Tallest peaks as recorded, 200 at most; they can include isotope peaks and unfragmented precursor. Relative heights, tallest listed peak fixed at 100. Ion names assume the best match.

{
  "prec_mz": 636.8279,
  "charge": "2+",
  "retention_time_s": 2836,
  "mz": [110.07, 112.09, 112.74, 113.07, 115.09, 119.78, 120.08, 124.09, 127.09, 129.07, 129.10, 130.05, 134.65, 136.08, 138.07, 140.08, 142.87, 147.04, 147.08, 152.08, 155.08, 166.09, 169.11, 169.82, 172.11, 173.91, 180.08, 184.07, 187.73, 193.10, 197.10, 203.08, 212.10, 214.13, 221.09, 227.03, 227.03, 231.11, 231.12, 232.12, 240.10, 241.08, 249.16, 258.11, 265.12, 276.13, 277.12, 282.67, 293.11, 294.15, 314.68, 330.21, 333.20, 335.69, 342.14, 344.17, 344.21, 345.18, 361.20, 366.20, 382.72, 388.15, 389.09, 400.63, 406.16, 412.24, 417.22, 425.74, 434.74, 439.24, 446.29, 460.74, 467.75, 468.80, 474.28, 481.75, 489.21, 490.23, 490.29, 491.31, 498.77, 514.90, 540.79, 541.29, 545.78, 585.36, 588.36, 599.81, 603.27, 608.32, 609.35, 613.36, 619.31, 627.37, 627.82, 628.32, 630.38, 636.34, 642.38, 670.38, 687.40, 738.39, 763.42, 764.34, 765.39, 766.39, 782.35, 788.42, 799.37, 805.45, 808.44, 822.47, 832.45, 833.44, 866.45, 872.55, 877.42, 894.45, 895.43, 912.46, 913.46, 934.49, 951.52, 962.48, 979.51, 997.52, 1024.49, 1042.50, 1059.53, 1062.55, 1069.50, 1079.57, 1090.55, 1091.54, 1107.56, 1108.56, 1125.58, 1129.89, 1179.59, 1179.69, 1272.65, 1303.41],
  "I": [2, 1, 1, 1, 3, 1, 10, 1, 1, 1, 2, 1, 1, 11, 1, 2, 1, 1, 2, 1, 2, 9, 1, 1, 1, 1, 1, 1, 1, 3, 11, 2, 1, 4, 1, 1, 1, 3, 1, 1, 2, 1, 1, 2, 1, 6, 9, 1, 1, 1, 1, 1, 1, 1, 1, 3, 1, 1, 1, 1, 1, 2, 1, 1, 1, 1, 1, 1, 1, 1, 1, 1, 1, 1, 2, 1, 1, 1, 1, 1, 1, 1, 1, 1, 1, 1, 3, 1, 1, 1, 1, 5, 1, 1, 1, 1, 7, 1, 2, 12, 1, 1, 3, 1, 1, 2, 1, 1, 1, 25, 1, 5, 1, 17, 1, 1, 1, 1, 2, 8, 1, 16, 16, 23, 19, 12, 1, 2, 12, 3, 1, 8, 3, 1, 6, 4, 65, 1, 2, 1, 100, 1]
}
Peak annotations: 166.09 = y1 | 294.15 = y2 | 799.37 = y6 | 912.46 = y7 | 1059.53 = y8 | 608.32 = y9²⁺ | 214.13 = b2 | 361.20 = b3 | 474.28 = b4 | 630.38 = b5 | 687.40 = b6 | 344.21 = b6²⁺ | 425.74 = b7²⁺ | 979.51 = b8 | 276.13 = y2-H2O | 277.12 = y2-NH3 | 406.16 = y3-NH3 | 782.35 = y6-NH3 | 894.45 = y7-H2O | 895.43 = y7-NH3 | 1042.50 = y8-NH3 | 599.81 = y9-NH3²⁺ | 197.10 = b2-NH3 | 344.17 = b3-NH3 | 613.36 = b5-NH3 | 670.38 = b6-NH3 | 335.69 = b6-NH3²⁺ | 832.45 = b7-H2O | 833.44 = b7-NH3 | 417.22 = b7-NH3²⁺ | 962.48 = b8-NH3 | 481.75 = b8-NH3²⁺ | 1090.55 = b9-NH3 | 545.78 = b9-NH3²⁺ | 333.20 = a3 | 446.29 = a4 | 951.52 = a8 | 627.82 = precursor-H2O²⁺ | 628.32 = precursor-NH3²⁺ | 1272.65 = precursor | 112.09 = Imm-R-NH3 | 120.08 = Imm-F | 136.08 = Imm-Y | 345.18 = b3-NH3+i | 913.46 = y7+i | 1091.54 = b9-NH3+i
Top hit: GRFLRGYEQF (prob. 99%)
Molecular formula: C59H85N17O15 | Calculated monoisotopic mass: 1271.6411 Da | Mass error: +0.1 ppm | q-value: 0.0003 | Species: Homo sapiens | Residues whose order the peaks leave open: none

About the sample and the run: Species of origin: Homo sapiens. Conditions of this sample: material: lung tumor tissue; clinical group: non-small cell lung carcinoma; extract: MHC class I immunoprecipitation (W6/32), eluted peptides. Digestion protocol: none (no protease). Instrument: orbitrap.